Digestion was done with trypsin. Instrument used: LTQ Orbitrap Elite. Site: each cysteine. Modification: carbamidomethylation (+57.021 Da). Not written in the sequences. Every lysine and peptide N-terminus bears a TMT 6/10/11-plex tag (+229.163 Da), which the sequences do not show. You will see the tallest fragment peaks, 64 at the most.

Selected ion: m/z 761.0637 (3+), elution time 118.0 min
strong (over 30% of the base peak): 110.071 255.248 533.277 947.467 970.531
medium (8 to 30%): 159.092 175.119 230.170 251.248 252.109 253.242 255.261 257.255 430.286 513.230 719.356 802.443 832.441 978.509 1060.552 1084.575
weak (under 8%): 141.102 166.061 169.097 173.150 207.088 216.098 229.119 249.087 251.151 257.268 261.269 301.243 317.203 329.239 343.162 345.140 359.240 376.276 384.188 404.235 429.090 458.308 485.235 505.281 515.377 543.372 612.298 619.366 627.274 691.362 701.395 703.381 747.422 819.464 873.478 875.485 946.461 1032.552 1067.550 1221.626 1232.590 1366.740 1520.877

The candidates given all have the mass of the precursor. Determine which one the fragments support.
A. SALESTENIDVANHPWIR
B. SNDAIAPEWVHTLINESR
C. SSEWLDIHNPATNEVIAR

Select C (SSEWLDIHNPATNEVIAR).

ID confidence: near certain, 99%
Fragment assignments: immonium H 110.071, int PA-CO 141.102, immonium W 159.092, int PA 169.097, y1 175.119, int TN 216.098, int LD 229.119, tag ion 230.170, int IH 251.151, int HN 252.109, b1 317.203, int NEV 343.162, int TNE 345.140, y3 359.240, int NPAT 384.188, b2 404.235, y4 458.308, a3 505.281, int PATNE 513.230, b3 533.277, int PATNEV 612.298, a4 691.362, y6 701.395, b4 719.356, y7 802.443, b5 832.441, y8 873.478, b6 947.467, y9 970.531, a7 1032.552, b7 1060.552, y10-NH3 1067.550, y10 1084.575, y11 1221.626